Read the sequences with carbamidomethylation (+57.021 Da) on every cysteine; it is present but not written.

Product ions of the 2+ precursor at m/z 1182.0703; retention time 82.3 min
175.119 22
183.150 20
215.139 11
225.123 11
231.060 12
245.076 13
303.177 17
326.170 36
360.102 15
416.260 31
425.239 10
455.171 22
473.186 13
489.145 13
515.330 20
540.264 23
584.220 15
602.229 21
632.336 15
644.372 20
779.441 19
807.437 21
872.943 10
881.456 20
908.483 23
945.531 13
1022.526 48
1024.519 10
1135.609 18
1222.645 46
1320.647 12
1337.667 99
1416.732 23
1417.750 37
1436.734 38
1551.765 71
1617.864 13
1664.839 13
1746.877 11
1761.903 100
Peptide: ELDDEPIDVDSLNTYEVLQR (99%)
Modifications: none | Precursor mass error: +3.6 ppm | Matched intensity: 80% | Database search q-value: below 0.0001 | Species: Nasonia vitripennis | Neutral mass: 2362.126 Da | Order not shown by the fragments: E1-D4
Peak annotations:
| m/z | ion |
|---|---|
| 175.119 | y1 |
| 303.177 | y2 |
| 416.260 | y3 |
| 515.330 | y4 |
| 644.372 | y5 |
| 807.437 | y6 |
| 908.483 | y7 |
| 1022.526 | y8 |
| 1135.609 | y9 |
| 1222.645 | y10 |
| 1337.667 | y11 |
| 1436.734 | y12 |
| 1551.765 | y13 |
| 1664.839 | y14 |
| 1761.903 | y15 |
| 881.456 | y15^2 |
| 473.186 | b4 |
| 602.229 | b5 |
| 1320.647 | y11-NH3 |
| 872.943 | y15-NH3^2 |
| 225.123 | b2-H2O |
| 584.220 | b5-H2O |
| 215.139 | a2 |
| 231.060 | internal DD |
| 245.076 | internal DE |
| 326.170 | internal PID |
| 360.102 | internal DDE |
| 425.239 | internal PIDV |
| 540.264 | internal PIDVD |

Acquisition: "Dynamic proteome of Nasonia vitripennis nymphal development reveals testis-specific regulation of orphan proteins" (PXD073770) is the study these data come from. The biological material was derived from Nasonia vitripennis. Protease used: trypsin. The mass spectrometer was Q Exactive HF.